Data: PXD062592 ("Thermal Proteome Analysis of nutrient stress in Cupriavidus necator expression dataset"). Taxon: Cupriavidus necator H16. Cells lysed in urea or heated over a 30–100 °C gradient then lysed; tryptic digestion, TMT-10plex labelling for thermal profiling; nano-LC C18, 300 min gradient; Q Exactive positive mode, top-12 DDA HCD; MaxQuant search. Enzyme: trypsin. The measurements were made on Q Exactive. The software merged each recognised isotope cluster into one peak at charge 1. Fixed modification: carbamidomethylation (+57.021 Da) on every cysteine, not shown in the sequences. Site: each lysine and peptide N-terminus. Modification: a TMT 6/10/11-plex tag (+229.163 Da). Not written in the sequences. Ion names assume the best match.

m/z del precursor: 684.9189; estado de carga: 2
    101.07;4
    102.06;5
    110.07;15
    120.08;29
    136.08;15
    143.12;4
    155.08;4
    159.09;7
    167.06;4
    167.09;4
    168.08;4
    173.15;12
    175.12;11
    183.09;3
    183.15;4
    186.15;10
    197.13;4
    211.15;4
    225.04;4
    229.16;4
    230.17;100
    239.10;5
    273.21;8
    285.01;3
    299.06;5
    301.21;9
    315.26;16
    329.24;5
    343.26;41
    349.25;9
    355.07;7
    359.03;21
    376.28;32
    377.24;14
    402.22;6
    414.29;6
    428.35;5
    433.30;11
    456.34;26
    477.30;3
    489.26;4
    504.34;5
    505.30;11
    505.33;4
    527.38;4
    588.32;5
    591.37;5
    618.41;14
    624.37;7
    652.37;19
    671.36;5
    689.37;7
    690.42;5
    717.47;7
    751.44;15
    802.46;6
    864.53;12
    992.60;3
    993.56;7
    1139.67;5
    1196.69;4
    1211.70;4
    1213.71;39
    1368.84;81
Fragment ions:
376.28,y(1) +K
505.33,y(2) +E
618.41,y(3) +L
717.47,y(4) +V
992.60,y(6) +QF
377.24,b(1) +F
505.30,b(2) +Q
652.37,b(3) +F
751.44,b(4) +V
993.56,b(6) +LE
349.25,a(1)
477.30,a(2)
624.37,a(3)
1368.84,parent
101.07,imm(Q)
102.06,imm(E)
120.08,imm(F)
230.17,whole tag
Peptide call: FQFVLEK
P(correct): 0.99
Modified residues: only the fixed ones | Molecular formula: C61[13C]8H107N11[15N]2O15 | Explained intensity: 48% | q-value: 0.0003 | Protein: Conserved hypothetical membrane protein (H16_B2071, Q0JZH1) | Residues: 523-529 | Species: Cupriavidus necator | Precursor neutral mass: 1367.823 Da | Residues the ladder does not order: none